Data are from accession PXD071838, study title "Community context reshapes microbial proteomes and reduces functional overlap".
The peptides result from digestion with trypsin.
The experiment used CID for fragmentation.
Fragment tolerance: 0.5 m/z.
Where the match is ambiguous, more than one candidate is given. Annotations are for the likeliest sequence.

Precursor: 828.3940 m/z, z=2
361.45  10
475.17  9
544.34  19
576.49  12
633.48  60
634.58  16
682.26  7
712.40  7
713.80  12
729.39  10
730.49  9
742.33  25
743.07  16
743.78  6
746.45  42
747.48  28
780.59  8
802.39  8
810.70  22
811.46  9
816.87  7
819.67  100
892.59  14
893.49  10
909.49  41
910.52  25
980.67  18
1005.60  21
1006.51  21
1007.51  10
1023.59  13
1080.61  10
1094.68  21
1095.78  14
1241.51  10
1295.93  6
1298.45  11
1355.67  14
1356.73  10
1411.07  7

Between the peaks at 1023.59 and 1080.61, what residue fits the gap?
Gap of 57.02 observed, consistent with residue mass 57.02 for glycine (G).

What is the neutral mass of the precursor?
Mass (neutral) 1654.773 Da, computed as (m/z − 1.00728) × 2.

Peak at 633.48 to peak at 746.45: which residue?
A residue mass of 113.08, that of leucine or isoleucine (L/I), matches the observed gap of 112.97.

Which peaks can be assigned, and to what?
361.45 [y3], 475.17 [y4], 544.34 [b7-H2O], 576.49 [y5], 633.48 [y6], 634.58 [y6 iso1], 713.80 [y14²⁺], 729.39 [b9-H2O or y7-NH3], 742.33 [y15²⁺], 746.45 [y7], 819.67 [precursor-H2O²⁺], 892.59 [b10-H2O or y8-NH3], 909.49 [y8], 980.67 [y9], 1005.60 [b11-H2O], 1006.51 [b11-NH3], 1007.51 [b11-NH3 iso1], 1023.59 [b11], 1080.61 [b12], 1094.68 [y10], 1095.78 [y10 iso1], 1241.51 [y11], 1295.93 [b14], 1355.67 [y13], 1356.73 [y13 iso1]

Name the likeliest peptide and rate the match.
ATGAGGFNAYLGTNDAR
Chance of being right: 99%
Other contenders: none

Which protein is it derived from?
Probable butyrate kinase (buk, A0A1M5ZRY7, Butyrivibrio fibrisolvens), residues 242 to 258.

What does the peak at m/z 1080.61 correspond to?
m/z 1080.61: b12, the first 12 residues (ATGAGGFNAYLG), charge 1+.

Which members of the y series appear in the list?
y3, y4, y5, y6, y7, y8, y9, y10, y11, y13, y14 and y15.

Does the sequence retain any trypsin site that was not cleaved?
No.